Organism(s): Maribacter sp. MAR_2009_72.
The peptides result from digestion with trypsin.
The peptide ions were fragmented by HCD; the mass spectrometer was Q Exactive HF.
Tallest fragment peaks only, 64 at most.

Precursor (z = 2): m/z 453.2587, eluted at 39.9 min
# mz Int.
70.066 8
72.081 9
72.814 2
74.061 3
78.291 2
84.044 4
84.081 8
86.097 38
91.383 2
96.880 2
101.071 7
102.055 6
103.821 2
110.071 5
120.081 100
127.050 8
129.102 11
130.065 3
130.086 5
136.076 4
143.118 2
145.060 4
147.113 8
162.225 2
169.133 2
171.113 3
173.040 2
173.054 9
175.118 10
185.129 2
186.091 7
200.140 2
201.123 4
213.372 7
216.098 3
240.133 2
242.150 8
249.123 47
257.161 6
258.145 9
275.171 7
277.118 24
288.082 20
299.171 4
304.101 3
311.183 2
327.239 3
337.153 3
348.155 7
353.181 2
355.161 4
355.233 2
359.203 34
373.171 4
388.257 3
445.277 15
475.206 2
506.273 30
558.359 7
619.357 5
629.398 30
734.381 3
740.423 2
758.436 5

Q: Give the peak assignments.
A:
ion	m/z
y1 +K	147.113
y2 +Q	275.171
y3 +L	388.257
y4 +G	445.277
y5 +L	558.359
y6 +A	629.398
y7 +E	758.436
b2 +FE	277.118
b3 +A	348.155
y1-H2O	129.102
y1-NH3	130.086
y2-H2O	257.161
y2-NH3	258.145
y7-H2O	740.423
a2	249.123
int LG-CO	143.118
int LG	171.113
int AL	185.129
int LQ	242.150
int GLQ	299.171
int ALGL	355.233
immonium E-H2O	84.044
immonium K-NH3	84.081
immonium L/I	86.097
immonium Q	101.071
immonium E	102.055
immonium F	120.081

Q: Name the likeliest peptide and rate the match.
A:
1) FEALGLQK (99%)
Apparently also in the isolation window: GDDLFPSR, 2+, precursor 453.72. Ions: b2 173.054, y1 175.118, b3 288.082, y3 359.203, y4 506.273, y5 619.357, y6 734.381